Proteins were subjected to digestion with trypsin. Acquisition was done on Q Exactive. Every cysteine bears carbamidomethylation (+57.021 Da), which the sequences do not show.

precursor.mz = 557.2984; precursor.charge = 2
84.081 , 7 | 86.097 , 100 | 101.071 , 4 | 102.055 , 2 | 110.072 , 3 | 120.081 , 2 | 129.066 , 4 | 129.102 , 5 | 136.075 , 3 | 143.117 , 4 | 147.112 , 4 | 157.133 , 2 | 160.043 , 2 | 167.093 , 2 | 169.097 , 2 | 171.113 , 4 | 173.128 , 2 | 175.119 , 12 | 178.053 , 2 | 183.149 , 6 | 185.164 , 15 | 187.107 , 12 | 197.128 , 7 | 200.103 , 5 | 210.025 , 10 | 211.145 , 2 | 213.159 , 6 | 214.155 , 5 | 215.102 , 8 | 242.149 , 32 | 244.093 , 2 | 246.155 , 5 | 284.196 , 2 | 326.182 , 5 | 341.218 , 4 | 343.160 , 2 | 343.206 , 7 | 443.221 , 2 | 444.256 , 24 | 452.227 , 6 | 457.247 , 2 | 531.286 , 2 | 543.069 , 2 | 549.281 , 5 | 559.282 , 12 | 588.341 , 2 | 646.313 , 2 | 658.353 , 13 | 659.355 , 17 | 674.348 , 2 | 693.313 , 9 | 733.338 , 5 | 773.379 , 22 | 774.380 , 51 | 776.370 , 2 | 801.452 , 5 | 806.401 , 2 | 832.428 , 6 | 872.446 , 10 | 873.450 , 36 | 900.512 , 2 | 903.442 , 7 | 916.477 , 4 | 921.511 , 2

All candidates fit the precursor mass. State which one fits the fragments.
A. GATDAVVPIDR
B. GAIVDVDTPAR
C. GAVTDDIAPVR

B fits best.

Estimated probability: 99%
Annotation: immonium L/I = 86.10, b3 = 242.15, y4 = 444.26, y7 = 773.38, int IV-CO = 185.16, y6 = 658.35, y5 = 559.28, y1 = 175.12, int VD-CO = 187.11, y8 = 872.45, int VD = 215.10, y3 = 343.21, int IV = 213.16, y2 = 246.16, y3-NH3 = 326.18, a3 = 214.16, b4 = 341.22, a2 = 101.07, b2 = 129.07, int AIV = 284.20, int PA = 169.10